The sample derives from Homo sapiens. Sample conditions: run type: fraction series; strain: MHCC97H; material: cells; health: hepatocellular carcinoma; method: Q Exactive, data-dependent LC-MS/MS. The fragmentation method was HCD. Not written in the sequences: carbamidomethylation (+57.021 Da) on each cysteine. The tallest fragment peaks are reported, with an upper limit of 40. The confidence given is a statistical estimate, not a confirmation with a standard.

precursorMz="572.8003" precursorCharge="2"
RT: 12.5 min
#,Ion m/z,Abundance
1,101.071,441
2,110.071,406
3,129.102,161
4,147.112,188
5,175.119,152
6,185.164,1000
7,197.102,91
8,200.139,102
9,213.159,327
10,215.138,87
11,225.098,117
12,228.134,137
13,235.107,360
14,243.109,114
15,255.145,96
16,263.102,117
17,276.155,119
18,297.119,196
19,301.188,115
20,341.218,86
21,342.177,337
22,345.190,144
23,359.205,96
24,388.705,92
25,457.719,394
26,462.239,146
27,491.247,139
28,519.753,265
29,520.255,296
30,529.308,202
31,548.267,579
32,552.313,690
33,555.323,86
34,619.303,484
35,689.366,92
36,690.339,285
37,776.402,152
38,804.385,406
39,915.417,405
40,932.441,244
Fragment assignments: {"101.07": "imm(Q)", "129.10": "y1-H2O", "147.11": "y1", "185.16": "a2", "200.14": "int VQ-CO", "213.16": "b2", "228.13": "int VQ", "243.11": "int QN", "276.16": "y2", "341.22": "b3", "342.18": "int VQN", "457.72": "y9-H2O²⁺", "491.25": "y4", "548.27": "y5", "619.30": "y6", "690.34": "y7", "804.39": "y8", "915.42": "y9-NH3", "932.44": "y9"}
Proposed peptide: LVQNAAGSQEK
Certainty: 99%
Alternative assignments: none
PTMs: none; Chemical formula: C47H81N15O18; Theoretical neutral mass: 1143.5884 Da; Precursor mass error: -2.1 ppm; Backbone bonds with an ion: 8 of 10; Protein: Talin-1 (TLN1, Q9Y490); Residues: 2033-2043; Protein's organism: Homo sapiens; Measured neutral mass: 1143.586 Da; Order not fixed by the main ion series: L1-V2, S8-Q9